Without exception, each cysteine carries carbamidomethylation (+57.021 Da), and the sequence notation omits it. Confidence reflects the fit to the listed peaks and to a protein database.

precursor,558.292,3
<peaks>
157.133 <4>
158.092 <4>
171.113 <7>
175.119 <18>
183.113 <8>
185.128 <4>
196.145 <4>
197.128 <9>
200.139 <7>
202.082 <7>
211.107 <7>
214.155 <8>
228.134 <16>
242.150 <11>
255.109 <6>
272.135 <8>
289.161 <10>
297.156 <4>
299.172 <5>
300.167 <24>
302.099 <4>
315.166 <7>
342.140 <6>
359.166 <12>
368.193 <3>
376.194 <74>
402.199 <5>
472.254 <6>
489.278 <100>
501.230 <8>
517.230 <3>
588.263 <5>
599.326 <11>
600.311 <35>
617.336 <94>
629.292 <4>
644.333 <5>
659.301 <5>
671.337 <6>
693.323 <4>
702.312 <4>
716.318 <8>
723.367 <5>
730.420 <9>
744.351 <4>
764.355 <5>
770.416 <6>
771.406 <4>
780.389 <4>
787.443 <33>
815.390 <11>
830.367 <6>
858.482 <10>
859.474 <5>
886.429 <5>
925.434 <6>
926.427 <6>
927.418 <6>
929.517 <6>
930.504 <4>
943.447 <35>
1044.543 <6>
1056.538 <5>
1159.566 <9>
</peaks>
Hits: {"INSAKDDAAGLQISNR": "99%"}
PTMs: none; Elemental formula: C68H117N23O26; Calculated monoisotopic mass: 1671.8540 Da; Matched intensity: 86%; Bonds covered: 15 of 15; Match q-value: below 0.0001; Protein match: B-type flagellin (fliC, P72151)
Explained peaks:
y1-NH3: 158.092
internal GL: 171.113
y1: 175.119
a2: 200.139
internal NS: 202.082
b2-NH3: 211.107
internal LQ-CO: 214.155
b2: 228.134
internal LQ: 242.150
y2-NH3: 272.135
y2: 289.161
b3-H2O: 297.156
internal GLQ: 299.172
y5-H2O^2: 300.167
internal DDA: 302.099
b3: 315.166
y3-NH3: 359.166
b4-H2O: 368.193
y3: 376.194
internal SAKD: 402.199
y4-NH3: 472.254
y4: 489.278
y5-H2O: 599.326
y5-NH3: 600.311
y5: 617.336
y12^2: 644.333
y13-NH3^2: 671.337
y14^2: 723.367
y6: 730.420
b7: 744.351
y7-NH3: 770.416
y15^2: 780.389
y7: 787.443
b8: 815.390
y8: 858.482
b9: 886.429
b10-H2O: 925.434
b10-NH3: 926.427
y9: 929.517
b10: 943.447
y10: 1044.543
b11: 1056.538
y11: 1159.566

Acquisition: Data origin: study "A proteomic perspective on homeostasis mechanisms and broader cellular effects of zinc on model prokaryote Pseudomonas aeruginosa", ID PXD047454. Biological source: Pseudomonas aeruginosa PAO1. Sample conditions: material: cells; medium: M9 minimal medium; time: 16 h (mid-log phase). The digesting enzyme was trypsin. Note that the instrument was Q Exactive.